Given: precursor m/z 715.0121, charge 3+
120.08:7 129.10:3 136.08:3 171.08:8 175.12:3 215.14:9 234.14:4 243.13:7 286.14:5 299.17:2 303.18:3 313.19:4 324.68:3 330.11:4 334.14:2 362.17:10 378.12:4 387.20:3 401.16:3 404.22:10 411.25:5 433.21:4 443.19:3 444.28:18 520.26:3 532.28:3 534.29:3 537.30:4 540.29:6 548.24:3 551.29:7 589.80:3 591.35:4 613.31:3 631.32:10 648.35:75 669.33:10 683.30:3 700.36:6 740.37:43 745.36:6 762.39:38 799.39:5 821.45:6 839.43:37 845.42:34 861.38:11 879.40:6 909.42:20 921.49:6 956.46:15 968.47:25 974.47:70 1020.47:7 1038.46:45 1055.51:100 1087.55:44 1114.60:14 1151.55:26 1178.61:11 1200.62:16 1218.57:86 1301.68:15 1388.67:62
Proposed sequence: VFDAVDMTLLEM(+15.99)NPFTQR
Estimated confidence: 99%
Alternatives: -
Modifications: oxidation on M12
Elemental formula: C94H147N23O30S2
Precursor mass error: +0.9 ppm
Explained intensity: 47%
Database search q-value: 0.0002
Protein match: ATP citrate synthase (PPAR00522_LOCUS18302, A0A6U0YAY1)
Assigned peaks: {"120.08": "immonium F", "175.12": "y1+", "215.14": "int(TL)", "243.13": "int(LE)", "286.14": "int(DAV)", "303.18": "y2+", "324.68": "y5++", "334.14": "int(FDA)", "362.17": "b3+", "387.20": "y3-NH3+", "404.22": "y3+", "433.21": "b4+", "532.28": "b5+", "551.29": "y4+", "631.32": "y5-NH3+", "648.35": "y5+", "745.36": "y6-NH3+", "762.39": "y6+", "845.42": "y7-CH4SO+", "861.38": "b8-H2O+", "879.40": "b8+", "909.42": "y7+", "974.47": "b9-H2O+", "1038.46": "y8+", "1087.55": "b10-H2O+", "1151.55": "y9+", "1301.68": "y11-CH4SO+"}
Likely co-fragmented peptide: DMMDMLEFAGLHGVKPM(+15.99)IETFPLSK (4+), giving y2+ 234.14, b3+ 378.12, y4+ 444.28, y5+ 591.35, y10+ 1178.61

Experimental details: Species of origin: Polytomella sp. SAG 198.80. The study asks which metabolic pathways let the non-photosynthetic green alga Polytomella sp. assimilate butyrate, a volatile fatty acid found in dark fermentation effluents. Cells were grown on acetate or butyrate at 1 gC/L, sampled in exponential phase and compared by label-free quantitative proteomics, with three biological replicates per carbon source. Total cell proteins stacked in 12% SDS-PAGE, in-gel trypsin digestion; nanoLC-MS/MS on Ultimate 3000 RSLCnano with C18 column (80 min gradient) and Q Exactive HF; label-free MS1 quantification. The sample: strain: SAG 198.80; material: cells; medium: HBP medium with butyrate (1 gC/L); time: exponential growth phase. Protein cleavage by trypsin. Measured on Q Exactive HF.